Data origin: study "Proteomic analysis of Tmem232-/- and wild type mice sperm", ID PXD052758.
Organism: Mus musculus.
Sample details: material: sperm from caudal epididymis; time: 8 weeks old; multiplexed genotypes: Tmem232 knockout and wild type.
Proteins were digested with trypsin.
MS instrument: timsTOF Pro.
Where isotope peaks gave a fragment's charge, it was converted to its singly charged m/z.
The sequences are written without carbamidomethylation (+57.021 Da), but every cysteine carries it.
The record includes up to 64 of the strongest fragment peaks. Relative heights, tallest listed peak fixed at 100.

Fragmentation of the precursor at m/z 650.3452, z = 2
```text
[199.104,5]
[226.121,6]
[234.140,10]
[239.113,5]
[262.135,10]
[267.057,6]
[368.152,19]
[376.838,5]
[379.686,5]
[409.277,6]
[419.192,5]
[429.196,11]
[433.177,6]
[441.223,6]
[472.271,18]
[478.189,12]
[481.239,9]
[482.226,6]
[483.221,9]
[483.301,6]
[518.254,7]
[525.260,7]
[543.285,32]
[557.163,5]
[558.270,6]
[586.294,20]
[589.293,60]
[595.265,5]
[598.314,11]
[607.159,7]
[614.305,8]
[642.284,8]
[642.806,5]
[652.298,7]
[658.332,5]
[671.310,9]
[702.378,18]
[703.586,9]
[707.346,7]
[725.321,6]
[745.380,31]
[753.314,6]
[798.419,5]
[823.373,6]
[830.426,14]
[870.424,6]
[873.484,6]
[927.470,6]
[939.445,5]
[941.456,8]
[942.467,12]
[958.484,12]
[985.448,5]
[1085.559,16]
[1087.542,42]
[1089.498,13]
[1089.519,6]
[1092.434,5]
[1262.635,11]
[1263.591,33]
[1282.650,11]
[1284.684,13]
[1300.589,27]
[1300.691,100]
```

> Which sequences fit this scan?
* LVEQQIAQENK	almost certain

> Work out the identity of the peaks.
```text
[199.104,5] [?]
[226.121,6] [?]
[234.140,10] [?]
[239.113,5] [?]
[262.135,10] [?]
[267.057,6] [?]
[368.152,19] [?]
[376.838,5] [?]
[379.686,5] [?]
[409.277,6] [?]
[419.192,5] [?]
[429.196,11] [?]
[433.177,6] [?]
[441.223,6] [?]
[472.271,18] [?]
[478.189,12] [?]
[481.239,9] [?]
[482.226,6] [?]
[483.221,9] [?]
[483.301,6] [?]
[518.254,7] [y4]
[525.260,7] [?]
[543.285,32] [?]
[557.163,5] [?]
[558.270,6] [?]
[586.294,20] [?]
[589.293,60] [y5]
[595.265,5] [?]
[598.314,11] [b5]
[607.159,7] [?]
[614.305,8] [?]
[642.284,8] [?]
[642.806,5] [?]
[652.298,7] [?]
[658.332,5] [?]
[671.310,9] [?]
[702.378,18] [y6]
[703.586,9] [?]
[707.346,7] [?]
[725.321,6] [?]
[745.380,31] [?]
[753.314,6] [?]
[798.419,5] [?]
[823.373,6] [?]
[830.426,14] [y7]
[870.424,6] [?]
[873.484,6] [?]
[927.470,6] [?]
[939.445,5] [?]
[941.456,8] [y8-NH3]
[942.467,12] [?]
[958.484,12] [y8]
[985.448,5] [?]
[1085.559,16] [?]
[1087.542,42] [y9]
[1089.498,13] [?]
[1089.519,6] [?]
[1092.434,5] [?]
[1262.635,11] [?]
[1263.591,33] [?]
[1282.650,11] [?]
[1284.684,13] [?]
[1300.589,27] [?]
[1300.691,100] [?]
```

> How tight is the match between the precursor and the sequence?
Taking 650.3488 as the calculated m/z, the error equals -5.5 ppm.

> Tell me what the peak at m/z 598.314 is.
For m/z 598.314, the assignment is b5: the first 5 residues (LVEQQ), charge 1+.

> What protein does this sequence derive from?
Coiled-coil domain-containing protein 146 (Ccdc146, E9Q9F7), residues 455 to 465.

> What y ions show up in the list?
y4, y5, y6, y7, y8 and y9.